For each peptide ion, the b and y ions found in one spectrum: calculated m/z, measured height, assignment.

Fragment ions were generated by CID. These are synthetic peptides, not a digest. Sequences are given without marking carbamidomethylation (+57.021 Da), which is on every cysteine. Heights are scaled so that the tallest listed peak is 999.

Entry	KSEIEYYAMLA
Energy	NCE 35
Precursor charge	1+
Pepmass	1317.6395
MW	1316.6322
m/z | Relative intensity | ion
---: | ---: | ---:
1228.592 | 999 | b10+
1115.508 | 519 | b9+
984.467 | 210 | b8+
913.430 | 130 | b7+
750.367 | 60 | b6+
587.304 | 30 | b5+

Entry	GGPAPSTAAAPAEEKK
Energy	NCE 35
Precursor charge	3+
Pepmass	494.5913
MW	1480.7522
m/z | Relative intensity | ion
---: | ---: | ---:
600.317 | 999 | y12++
283.140 | 95 | b4+
684.362 | 95 | y14++
635.836 | 63 | y13++
212.103 | 32 | b3+

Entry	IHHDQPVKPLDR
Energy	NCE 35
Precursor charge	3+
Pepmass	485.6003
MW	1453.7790
m/z | Relative intensity | ion
---: | ---: | ---:
602.825 | 999 | y10++
251.150 | 290 | b2+
500.283 | 150 | y4+
476.782 | 110 | y8++
503.236 | 110 | b4+
534.296 | 110 | y9++
640.841 | 90 | b11++
412.753 | 60 | y7++
628.378 | 50 | y5+
827.416 | 50 | b7+
252.122 | 40 | b4++
414.212 | 40 | b7++
631.295 | 40 | b5+
824.499 | 40 | y7+
175.119 | 30 | y1+
364.227 | 30 | y6++
388.209 | 30 | b3+
671.355 | 30 | y11++
952.557 | 20 | y8+
478.259 | 10 | b8++

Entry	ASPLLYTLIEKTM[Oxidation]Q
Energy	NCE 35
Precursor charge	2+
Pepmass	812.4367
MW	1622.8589
m/z | Relative intensity | ion
---: | ---: | ---:
765.381 | 999 | y6+
733.402 | 896 | y12++
652.297 | 793 | y5+
1101.619 | 773 | b10+
972.576 | 752 | b9+
523.254 | 659 | y4+
859.492 | 608 | b8+
1142.576 | 515 | y9+
979.513 | 463 | y8+
1330.762 | 453 | b12+
1229.714 | 412 | b11+
739.402 | 360 | b13++
645.361 | 350 | b6+
878.465 | 319 | y7+
482.297 | 247 | b5+
395.159 | 227 | y3+
746.408 | 216 | b7+
1477.797 | 124 | b13+
665.884 | 113 | b12++
1255.660 | 93 | y10+
294.112 | 82 | y2+
369.213 | 72 | b4+
684.876 | 41 | y11++
776.918 | 41 | y13++
628.334 | 31 | y10++
571.792 | 10 | y9++

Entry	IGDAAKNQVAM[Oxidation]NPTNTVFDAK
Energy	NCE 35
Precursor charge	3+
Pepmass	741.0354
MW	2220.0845
m/z | Relative intensity | ion
---: | ---: | ---:
992.505 | 999 | y9+
897.479 | 679 | b9+
615.301 | 410 | b12++
968.516 | 410 | b10+
662.814 | 400 | y12++
496.756 | 390 | y9++
1106.548 | 370 | y10+
1002.478 | 320 | b19++
558.279 | 290 | b11++
932.965 | 290 | y17++
480.245 | 260 | y4+
627.295 | 240 | y11++
794.404 | 200 | y7+
1037.997 | 180 | b20++
1229.594 | 180 | b12+
680.361 | 170 | y6+
712.348 | 170 | y13++
714.351 | 170 | b14++
553.777 | 160 | y10++
871.431 | 160 | b17++
895.452 | 160 | y8+
798.410 | 140 | b8+
333.177 | 120 | y3+
821.896 | 120 | b16++
1054.507 | 120 | y20++
1115.551 | 120 | b11+
579.314 | 110 | y5+
771.372 | 110 | b15++
428.214 | 100 | b5+
833.399 | 100 | y15++
1025.997 | 100 | y19++
1253.583 | 100 | y11+
663.827 | 90 | b13++
944.965 | 90 | b18++
484.762 | 80 | b10++
1324.620 | 80 | y12+
286.140 | 60 | b3+
449.243 | 60 | b9++
556.309 | 60 | b6+
399.709 | 50 | b8++
776.377 | 50 | y14++
218.150 | 40 | y2+
357.177 | 40 | b4+
670.352 | 40 | b7+

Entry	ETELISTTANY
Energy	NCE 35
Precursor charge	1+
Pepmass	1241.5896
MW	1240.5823
m/z | Relative intensity | ion
---: | ---: | ---:
1060.516 | 999 | b10+
946.473 | 575 | b9+
656.289 | 475 | y6+
875.436 | 287 | b8+
586.308 | 212 | b5+
882.457 | 150 | y8+
769.373 | 137 | y7+
673.340 | 125 | b6+
774.388 | 112 | b7+
569.257 | 100 | y5+
473.224 | 75 | b4+
468.209 | 37 | y4+
1011.499 | 37 | y9+
1112.547 | 37 | y10+
367.161 | 25 | y3+

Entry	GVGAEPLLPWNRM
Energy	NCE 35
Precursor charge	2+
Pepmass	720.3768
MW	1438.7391
m/z | Relative intensity | ion
---: | ---: | ---:
703.334 | 999 | y5+
1026.555 | 799 | y8+
737.419 | 430 | b8+
816.419 | 140 | y6+
414.198 | 110 | b5+
624.335 | 90 | b7+
645.851 | 70 | b12++
1155.598 | 70 | y9+
513.781 | 60 | y8++
578.303 | 50 | y9++
642.332 | 50 | y11++
606.282 | 40 | y4+
691.866 | 30 | y12++
306.159 | 20 | y2+
420.202 | 20 | y3+
613.821 | 20 | y10++
929.503 | 20 | y7+
1020.551 | 20 | b10+
285.156 | 10 | b4+
1134.594 | 10 | b11+

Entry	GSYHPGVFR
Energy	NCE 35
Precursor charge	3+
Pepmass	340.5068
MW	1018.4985
m/z | Relative intensity | ion
---: | ---: | ---:
438.230 | 999 | y7++
288.169 | 210 | y5++
322.187 | 140 | y2+
145.061 | 80 | b2+
575.330 | 60 | y5+
356.698 | 30 | y6++
445.183 | 20 | b4+
481.746 | 20 | y8++
175.119 | 10 | y1+

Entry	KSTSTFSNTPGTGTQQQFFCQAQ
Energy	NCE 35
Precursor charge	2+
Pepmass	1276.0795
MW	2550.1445
m/z | Relative intensity | ion
---: | ---: | ---:
1597.706 | 999 | y14+
954.453 | 759 | b9+
1203.045 | 330 | b22++
1167.526 | 200 | b21++
1899.829 | 190 | y17+
1209.575 | 160 | b12+
853.405 | 150 | b8+
1698.754 | 140 | y15+
1751.819 | 130 | b17+
1184.515 | 110 | y9+
1495.702 | 110 | b15+
1898.888 | 110 | b18+
1342.584 | 100 | y11+
1623.761 | 100 | b16+
506.203 | 90 | y4+
653.271 | 90 | y5+
800.340 | 90 | y6+
928.398 | 90 | y7+
1056.457 | 80 | y8+
652.330 | 70 | b6+
1367.644 | 70 | b14+
739.362 | 60 | b7+
1108.527 | 60 | b11+
1500.654 | 40 | y13+
1051.505 | 30 | b10+
1103.497 | 30 | b20++
1443.632 | 30 | y12+
505.262 | 20 | b5+
1812.797 | 20 | y16+

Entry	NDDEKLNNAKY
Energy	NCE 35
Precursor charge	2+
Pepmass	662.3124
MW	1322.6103
m/z | Relative intensity | ion
---: | ---: | ---:
1014.449 | 999 | b9+
547.777 | 763 | y9++
722.383 | 527 | y6+
979.521 | 472 | y8+
609.299 | 454 | y5+
850.478 | 454 | y7+
310.176 | 436 | y2+
715.326 | 309 | b6+
474.147 | 291 | b4+
490.264 | 291 | y8++
605.291 | 272 | y10++
230.077 | 254 | b2+
345.104 | 218 | b3+
829.369 | 218 | b7+
943.412 | 200 | b8+
495.256 | 182 | y4+
1094.548 | 182 | y9+
571.775 | 164 | b10++
381.213 | 127 | y3+
507.728 | 109 | b9++
602.242 | 91 | b5+
425.743 | 54 | y7++
1142.544 | 54 | b10+
472.209 | 36 | b8++

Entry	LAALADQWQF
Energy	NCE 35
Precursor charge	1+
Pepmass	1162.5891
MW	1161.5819
m/z | Relative intensity | ion
---: | ---: | ---:
997.510 | 999 | b9+
869.452 | 879 | b8+
683.372 | 290 | b7+
978.468 | 150 | y8+
907.431 | 120 | y7+
555.314 | 90 | b6+
723.310 | 90 | y5+
480.224 | 70 | y3+
608.283 | 60 | y4+
794.347 | 60 | y6+
440.287 | 30 | b5+
369.250 | 10 | b4+

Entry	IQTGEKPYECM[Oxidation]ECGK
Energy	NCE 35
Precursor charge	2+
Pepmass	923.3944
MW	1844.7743
m/z | Relative intensity | ion
---: | ---: | ---:
1189.432 | 999 | y9+
802.823 | 370 | y13++
1317.527 | 160 | y10+
800.274 | 150 | y6+
529.262 | 110 | b5+
657.357 | 110 | b6+
1046.515 | 110 | b9+
1604.639 | 100 | y13+
364.165 | 80 | y3+
1482.624 | 80 | b12+
752.299 | 70 | y12++
493.208 | 50 | y4+
640.243 | 50 | y5+
1503.591 | 50 | y12+
866.852 | 40 | y14++
1092.380 | 40 | y8+
659.267 | 30 | y10++
1206.546 | 30 | b10+
1446.570 | 30 | y11+
343.198 | 20 | b3+
850.342 | 20 | b14++
1353.581 | 20 | b11+
1642.655 | 20 | b13+
595.220 | 10 | y9++
723.789 | 10 | y11++
754.409 | 10 | b7+
929.316 | 10 | y7+
1699.676 | 10 | b14+

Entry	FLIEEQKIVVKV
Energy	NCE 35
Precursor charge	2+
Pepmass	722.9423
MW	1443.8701
m/z | Relative intensity | ion
---: | ---: | ---:
1199.703 | 999 | b10+
592.866 | 709 | y10++
1100.635 | 539 | b9+
1001.567 | 340 | b8+
1071.641 | 330 | y9+
246.181 | 270 | y2+
942.598 | 230 | y8+
345.250 | 200 | y3+
1184.725 | 190 | y10+
444.318 | 180 | y4+
261.160 | 170 | b2+
649.408 | 160 | y11++
813.556 | 150 | y7+
685.497 | 130 | y6+
760.388 | 120 | b6+
536.324 | 100 | y9++
557.402 | 90 | y5+
888.483 | 90 | b7+
374.244 | 80 | b3+
503.286 | 80 | b4+
600.355 | 80 | b10++
664.403 | 80 | b11++
501.287 | 70 | b8++
632.329 | 70 | b5+
550.821 | 50 | b9++
444.745 | 30 | b7++
471.803 | 20 | y8++

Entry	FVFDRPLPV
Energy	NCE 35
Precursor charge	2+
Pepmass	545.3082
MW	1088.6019
m/z | Relative intensity | ion
---: | ---: | ---:
843.472 | 999 | y7+
875.477 | 599 | b7+
215.139 | 360 | y2+
247.144 | 280 | b2+
486.769 | 220 | b8++
665.341 | 110 | b5+
696.404 | 110 | y6+
422.240 | 70 | y7++
425.276 | 60 | y4+
509.239 | 40 | b4+
394.213 | 30 | b3+
581.377 | 30 | y5+
942.541 | 20 | y8+
438.242 | 10 | b7++
471.774 | 10 | y8++
762.393 | 10 | b6+